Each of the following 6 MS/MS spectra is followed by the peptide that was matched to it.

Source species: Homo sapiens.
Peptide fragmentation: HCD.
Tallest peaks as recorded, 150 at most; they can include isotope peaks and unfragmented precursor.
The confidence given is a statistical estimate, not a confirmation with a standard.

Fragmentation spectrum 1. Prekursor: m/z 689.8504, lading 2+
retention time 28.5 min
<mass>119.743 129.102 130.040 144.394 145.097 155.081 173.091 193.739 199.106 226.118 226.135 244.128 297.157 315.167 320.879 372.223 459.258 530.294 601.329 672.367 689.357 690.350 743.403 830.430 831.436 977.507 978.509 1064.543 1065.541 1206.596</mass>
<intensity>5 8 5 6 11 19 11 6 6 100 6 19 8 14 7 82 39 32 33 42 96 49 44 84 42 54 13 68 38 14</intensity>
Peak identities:
y3 +PQK 372.223
y4 +S 459.258
y5 +A 530.294
y6 +A 601.329
y7 +A 672.367
y8 +A 743.403
y9 +S 830.430
y10 +F 977.507
y11 +S 1064.543
y13 +AA 1206.596
b2 +AT 173.091
b3 +A 244.128
b4 +A 315.167
y1-18 129.102
b2-18 155.081
b3-18 226.118
b4-18 297.157
a2 145.097
y9 13C 831.436
y10 13C 978.509
y11 13C 1065.541
Call: ATAASFSAAAASPQK
Confidence: 0.99
Lower-ranked matches: none in contention
Source protein: Akirin-2 (AKIRIN2, Q53H80)
Species: Homo sapiens

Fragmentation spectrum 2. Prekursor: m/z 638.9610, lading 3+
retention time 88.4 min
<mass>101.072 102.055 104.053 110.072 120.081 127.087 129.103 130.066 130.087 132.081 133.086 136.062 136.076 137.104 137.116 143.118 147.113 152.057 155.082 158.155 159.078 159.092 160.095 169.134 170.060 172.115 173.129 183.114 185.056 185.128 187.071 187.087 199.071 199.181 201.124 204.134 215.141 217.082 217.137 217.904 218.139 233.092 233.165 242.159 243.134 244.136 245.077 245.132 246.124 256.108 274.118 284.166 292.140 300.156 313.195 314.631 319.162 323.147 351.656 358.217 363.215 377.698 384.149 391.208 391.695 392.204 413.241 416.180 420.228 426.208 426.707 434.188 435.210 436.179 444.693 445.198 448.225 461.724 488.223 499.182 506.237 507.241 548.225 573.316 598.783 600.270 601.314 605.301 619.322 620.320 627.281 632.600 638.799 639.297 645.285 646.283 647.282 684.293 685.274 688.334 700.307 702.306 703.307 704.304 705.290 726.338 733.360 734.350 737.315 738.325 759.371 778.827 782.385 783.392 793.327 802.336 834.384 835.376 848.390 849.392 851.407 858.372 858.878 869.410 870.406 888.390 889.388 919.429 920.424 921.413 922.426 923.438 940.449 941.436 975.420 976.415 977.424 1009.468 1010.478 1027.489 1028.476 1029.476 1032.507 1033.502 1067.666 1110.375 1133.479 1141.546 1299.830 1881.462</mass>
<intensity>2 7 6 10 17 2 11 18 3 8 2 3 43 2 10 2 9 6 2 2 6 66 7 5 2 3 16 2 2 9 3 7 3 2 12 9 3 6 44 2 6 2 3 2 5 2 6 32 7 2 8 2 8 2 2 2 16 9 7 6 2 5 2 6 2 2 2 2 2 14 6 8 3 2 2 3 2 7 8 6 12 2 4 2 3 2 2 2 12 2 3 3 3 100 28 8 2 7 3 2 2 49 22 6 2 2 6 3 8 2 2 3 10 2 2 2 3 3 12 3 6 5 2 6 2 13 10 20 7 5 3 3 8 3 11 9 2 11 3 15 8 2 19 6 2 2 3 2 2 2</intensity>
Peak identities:
y1 +K 147.113
y2 +G 204.134
y3 +D 319.162
y4 +D 434.188
y5 +N 548.225
y6 +P 645.285
y6^2+ 323.147
y7 +G 702.306
y7^2+ 351.656
y8 +W 888.390
y8^2+ 444.693
y9 +S 975.420
y11 +SA 1133.479
b2 +PG 155.082
b3 +H 292.140
b4 +V 391.208
b5 +D 506.237
b6 +I 619.322
b7 +Y 782.385
b7^2+ 391.695
b8 +S 869.410
b8^2+ 435.210
b9 +A 940.449
b10 +S 1027.489
y1-18 129.103
y1-17 130.087
y4-18 416.180
y6-18 627.281
y6-17^2+ 314.631
y7-18 684.293
y7-17 685.274
y8-17^2+ 436.179
b5-18 488.223
b6-18 601.314
b8-18 851.407
b8-18^2+ 426.208
b9-18^2+ 461.724
b10-18 1009.468
a2 127.087
a4 363.215
int(SA) 159.078
int(SW-28) 246.124
int(SW-18) 256.108
int(SW) 274.118
int(GPND) 384.149
int(PNDDG) 499.182
immonium H 110.072
immonium Y 136.076
immonium W 159.092
immonium W 13C 160.095
b8-18^2+ 13C 426.707
b5 13C 507.241
b6 13C 620.320
y6 13C 646.283
y6 13C2 647.282
y7 13C 703.307
y7 13C2 704.304
b7 13C 783.392
b8 13C 870.406
y8 13C 889.388
y9 13C 976.415
y9 13C2 977.424
b10-18 13C 1010.478
Call: PGHVDIYSASWGPNDDGK
Confidence: 0.99
Lower-ranked matches: none in contention
Source protein: Neuroendocrine convertase 1 (PCSK1, P29120)
Species: Homo sapiens

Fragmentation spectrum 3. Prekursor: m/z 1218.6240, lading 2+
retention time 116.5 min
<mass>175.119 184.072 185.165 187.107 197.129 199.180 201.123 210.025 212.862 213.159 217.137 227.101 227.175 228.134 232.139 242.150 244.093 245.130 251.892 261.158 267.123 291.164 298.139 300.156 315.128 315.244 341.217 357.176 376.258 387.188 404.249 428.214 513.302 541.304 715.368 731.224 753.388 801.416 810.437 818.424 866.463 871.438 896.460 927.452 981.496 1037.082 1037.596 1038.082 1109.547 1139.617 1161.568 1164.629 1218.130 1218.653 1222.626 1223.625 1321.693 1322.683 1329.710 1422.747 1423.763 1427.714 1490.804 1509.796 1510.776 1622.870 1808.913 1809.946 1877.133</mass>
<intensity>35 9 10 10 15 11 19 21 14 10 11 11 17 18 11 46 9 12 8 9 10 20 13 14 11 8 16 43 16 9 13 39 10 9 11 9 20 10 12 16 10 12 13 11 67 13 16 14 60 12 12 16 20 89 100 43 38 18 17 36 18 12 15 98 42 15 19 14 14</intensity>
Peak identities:
y3 +SGK 291.164
y4 +L 404.249
y8 818.424
y9 +Y 981.496
y10 +Q 1109.547
y11 +L 1222.626
y12 +V 1321.693
y13 +T 1422.747
y14 +S 1509.796
y15 +L 1622.870
y17 +DA 1808.913
y21^2+ 1139.617
y2-17 187.107
y17-17^2+ 896.460
b15-17^2+ 801.416
int(VL-28) 185.165
int(LS) 201.123
int(VL) 213.159
int(IQ) 242.150
int(QD) 244.093
int(DAL) 300.156
int(QDA) 315.128
int(VLQ) 341.217
int(IQD) 357.176
int(DALS) 387.188
int(IQDA) 428.214
y11 13C 1223.625
Call: ASAR(cit)IQDALSTVLQYAEDVLSGK
Confidence: 0.90
Lower-ranked matches: none in contention
Source protein: Eukaryotic translation initiation factor 3 subunit F (EIF3F, O00303)
Species: Homo sapiens

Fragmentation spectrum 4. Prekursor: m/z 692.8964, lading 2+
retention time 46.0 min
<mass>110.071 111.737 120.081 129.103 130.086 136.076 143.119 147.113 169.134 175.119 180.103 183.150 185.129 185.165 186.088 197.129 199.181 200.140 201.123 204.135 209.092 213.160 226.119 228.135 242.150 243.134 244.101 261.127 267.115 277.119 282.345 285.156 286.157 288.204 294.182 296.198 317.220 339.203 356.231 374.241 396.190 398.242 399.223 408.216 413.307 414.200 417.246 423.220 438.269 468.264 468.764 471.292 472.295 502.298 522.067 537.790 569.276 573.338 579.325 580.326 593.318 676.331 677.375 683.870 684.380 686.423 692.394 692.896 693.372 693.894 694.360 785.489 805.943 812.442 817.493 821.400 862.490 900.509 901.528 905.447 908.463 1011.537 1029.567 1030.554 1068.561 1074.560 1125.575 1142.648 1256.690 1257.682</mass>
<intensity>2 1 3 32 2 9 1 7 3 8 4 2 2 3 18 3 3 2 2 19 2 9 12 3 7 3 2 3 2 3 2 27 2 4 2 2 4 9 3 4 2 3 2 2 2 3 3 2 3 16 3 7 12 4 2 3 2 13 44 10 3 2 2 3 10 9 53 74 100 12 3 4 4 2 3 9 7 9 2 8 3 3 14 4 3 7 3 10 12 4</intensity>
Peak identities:
y1 +K 147.113
y2 +G 204.135
y3 +I 317.220
y4 +G 374.241
y5 +Q 502.298
y6 +A 573.338
y7 +I 686.423
y8 +V 785.489
y9 +D 900.509
y10 +E 1029.567
y11 +I 1142.648
y12 +N 1256.690
b3 +KNI 356.231
b10 1068.561
y1-18 129.103
y1-17 130.086
b2-17 226.119
b3-17 339.203
p-17^2+ 684.380
p^2+ 692.896
int(GIG) 228.135
int(DVIA) 399.223
y12 13C 1257.682
Call: KNIEDVIAQGIGK
Confidence: 0.99
Lower-ranked matches: none in contention
Source protein: Large ribosomal subunit protein P2 (RPLP2, P05387)
Species: Homo sapiens

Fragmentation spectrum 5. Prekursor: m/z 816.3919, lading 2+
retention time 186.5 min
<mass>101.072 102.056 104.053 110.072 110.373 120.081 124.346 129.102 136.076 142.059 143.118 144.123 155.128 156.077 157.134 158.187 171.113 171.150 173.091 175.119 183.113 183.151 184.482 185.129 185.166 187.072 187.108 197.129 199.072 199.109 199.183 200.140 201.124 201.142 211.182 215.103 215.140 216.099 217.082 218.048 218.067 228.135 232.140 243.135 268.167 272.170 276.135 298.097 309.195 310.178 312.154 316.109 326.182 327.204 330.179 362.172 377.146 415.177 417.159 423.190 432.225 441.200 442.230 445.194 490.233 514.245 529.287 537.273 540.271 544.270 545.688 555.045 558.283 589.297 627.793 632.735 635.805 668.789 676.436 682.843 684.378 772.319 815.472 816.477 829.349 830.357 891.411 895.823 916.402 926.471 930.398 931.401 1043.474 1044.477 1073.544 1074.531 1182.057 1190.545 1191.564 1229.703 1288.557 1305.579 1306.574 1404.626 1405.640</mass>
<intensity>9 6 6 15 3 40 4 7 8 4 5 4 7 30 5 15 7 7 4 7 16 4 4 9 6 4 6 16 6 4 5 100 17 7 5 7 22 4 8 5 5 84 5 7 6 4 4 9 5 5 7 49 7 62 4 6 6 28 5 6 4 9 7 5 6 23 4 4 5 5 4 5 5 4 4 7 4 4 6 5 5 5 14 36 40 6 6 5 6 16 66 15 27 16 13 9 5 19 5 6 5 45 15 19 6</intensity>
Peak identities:
y1 +H 156.077
y2 +C(cam) 316.109
y3 +V 415.177
y4 +V 514.245
y6 +EE 772.319
y7 +G 829.349
y8 +T 930.398
y9 +L 1043.474
y10 +F 1190.545
y11 +D 1305.579
y12 +V 1404.626
b2 +NL 228.135
b3 +V 327.204
b4 +D 442.230
b5 +F 589.297
y2-18 298.097
b3-18 309.195
b3-17 310.178
b6-18 684.378
a2 200.140
int(GE) 187.072
int(VD-28) 187.108
int(LT-18) 197.129
int(VD) 215.103
int(LT) 215.140
int(VDF) 362.172
int(TGEE) 417.159
immonium E 102.056
immonium H 110.072
immonium F 120.081
a2 13C 201.142
y7 13C 830.357
y8 13C 931.401
y9 13C 1044.477
y11 13C 1306.574
y12 13C 1405.640
Call: NLVDFLTGEEVVC(cam)H
Confidence: 0.99
Lower-ranked matches: none in contention
Source protein: Large ribosomal subunit protein mL44 (MRPL44, Q9H9J2)
Species: Homo sapiens

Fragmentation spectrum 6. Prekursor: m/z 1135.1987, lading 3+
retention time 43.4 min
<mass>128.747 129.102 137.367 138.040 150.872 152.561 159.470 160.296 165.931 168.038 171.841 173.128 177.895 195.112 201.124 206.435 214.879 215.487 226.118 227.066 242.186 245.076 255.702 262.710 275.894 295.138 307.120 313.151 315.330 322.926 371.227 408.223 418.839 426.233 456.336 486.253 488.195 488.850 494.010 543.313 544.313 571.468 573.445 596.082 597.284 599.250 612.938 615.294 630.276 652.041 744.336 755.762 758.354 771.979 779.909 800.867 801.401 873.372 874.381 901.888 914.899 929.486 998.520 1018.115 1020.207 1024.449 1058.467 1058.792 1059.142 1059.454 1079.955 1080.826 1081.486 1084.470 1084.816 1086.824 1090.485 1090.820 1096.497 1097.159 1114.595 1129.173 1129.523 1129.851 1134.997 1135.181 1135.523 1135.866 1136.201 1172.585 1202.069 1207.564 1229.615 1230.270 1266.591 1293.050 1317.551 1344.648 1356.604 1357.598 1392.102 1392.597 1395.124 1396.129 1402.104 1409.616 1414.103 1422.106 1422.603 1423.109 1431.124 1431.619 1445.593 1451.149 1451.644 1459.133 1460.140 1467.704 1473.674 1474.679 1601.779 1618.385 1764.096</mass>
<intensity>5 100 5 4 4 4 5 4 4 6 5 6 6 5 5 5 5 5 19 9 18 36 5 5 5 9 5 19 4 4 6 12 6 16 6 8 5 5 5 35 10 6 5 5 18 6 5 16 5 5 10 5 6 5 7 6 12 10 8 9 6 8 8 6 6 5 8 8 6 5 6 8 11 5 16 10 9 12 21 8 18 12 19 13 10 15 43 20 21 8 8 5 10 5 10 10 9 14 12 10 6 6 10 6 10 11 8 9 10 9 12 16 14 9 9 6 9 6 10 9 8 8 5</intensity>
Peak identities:
y5 543.313
y7 +EE 801.401
y8 +K 929.486
y10 +GK 1114.595
y11 +D 1229.615
y12 +D 1344.648
y13 +E 1473.674
y14 +K 1601.779
y24^2+ 1395.124
b2 +ED 245.076
b4 +LK 486.253
b5 +E 615.294
b6 +E 744.336
b7 +E 873.372
b9 +EG 1059.454
b12 +KEE 1445.593
b15^2+ +DEI 901.888
b24^2+ 1431.124
y25-17^2+ 1451.149
b2-18 227.066
b5-18 597.284
b24-18^2+ 1422.106
p-18^3+ 1129.173
p-17^3+ 1129.523
p^3+ 1135.181
int(PQS-18) 295.138
int(PQS) 313.151
int(LKE) 371.227
int(PQSI) 426.233
int(KEDD) 488.195
y5 13C 544.313
b7 13C 874.381
p-17^3+ 13C 1129.851
p^3+ 13C 1135.523
p^3+ 13C2 1135.866
p^3+ 13C3 1136.201
b24-18^2+ 13C 1422.603
b24-18^2+ 13C2 1423.109
b24^2+ 13C 1431.619
y25-17^2+ 13C 1451.644
y13 13C 1474.679
Call: EDLKEEEEGKEEDEIKEDDGKKEEPQSIV
Confidence: 0.90
Lower-ranked matches: none in contention
Source protein: High mobility group nucleosome-binding domain-containing protein 5 (HMGN5, P82970)
Species: Homo sapiens